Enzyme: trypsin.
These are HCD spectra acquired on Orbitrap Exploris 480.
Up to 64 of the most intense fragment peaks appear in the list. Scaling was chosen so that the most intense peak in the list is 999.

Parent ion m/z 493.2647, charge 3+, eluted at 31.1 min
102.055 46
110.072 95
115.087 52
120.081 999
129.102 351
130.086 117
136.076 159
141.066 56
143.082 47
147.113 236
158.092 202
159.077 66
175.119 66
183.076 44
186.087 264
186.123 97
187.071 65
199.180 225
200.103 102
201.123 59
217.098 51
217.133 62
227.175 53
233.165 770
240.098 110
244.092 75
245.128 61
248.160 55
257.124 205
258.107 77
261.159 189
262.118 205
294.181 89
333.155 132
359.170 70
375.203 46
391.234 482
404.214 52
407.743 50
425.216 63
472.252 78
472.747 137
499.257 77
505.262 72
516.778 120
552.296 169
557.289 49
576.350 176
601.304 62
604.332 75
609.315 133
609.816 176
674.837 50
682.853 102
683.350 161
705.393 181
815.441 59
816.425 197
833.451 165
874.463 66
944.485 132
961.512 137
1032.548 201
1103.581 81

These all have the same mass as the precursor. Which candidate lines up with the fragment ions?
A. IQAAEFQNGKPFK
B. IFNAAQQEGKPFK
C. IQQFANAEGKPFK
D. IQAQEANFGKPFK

B
Match counts for b and y ions: 5 for A, 15 for B, 7 for C and 5 for D.

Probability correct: 99%
Identified fragments: y(1) = 147.113 | y(2) = 294.181 | y(3) = 391.234 | y(5) = 576.350 | y(6) = 705.393 | y(7) = 833.451 | y(8) = 961.512 | y(9) = 1032.548 | y(9)^2 = 516.778 | y(10) = 1103.581 | y(10)^2 = 552.296 | y(11)^2 = 609.315 | y(12)^2 = 682.853 | b(2) = 261.159 | b(3) = 375.203 | y(1)-18 = 129.102 | y(1)-17 = 130.086 | y(7)-18 = 815.441 | y(7)-17 = 816.425 | y(8)-17 = 944.485 | y(8)-18^2 = 472.252 | y(8)-17^2 = 472.747 | a(2) = 233.165 | internal AA-28 = 115.087 | internal AA = 143.082 | internal NA-28 = 158.092 | internal EG-28 = 159.077 | internal NA = 186.087 | internal GK = 186.123 | internal EG = 187.071 | internal AQ = 200.103 | internal PF-28 = 217.133 | internal QE-18 = 240.098 | internal PF = 245.128 | internal QQ = 257.124 | internal QE = 258.107 | internal FN = 262.118 | internal FNA = 333.155 | immonium E = 102.055 | immonium F = 120.081 | y(11)^2 M+1 = 609.816 | y(12)^2 M+1 = 683.350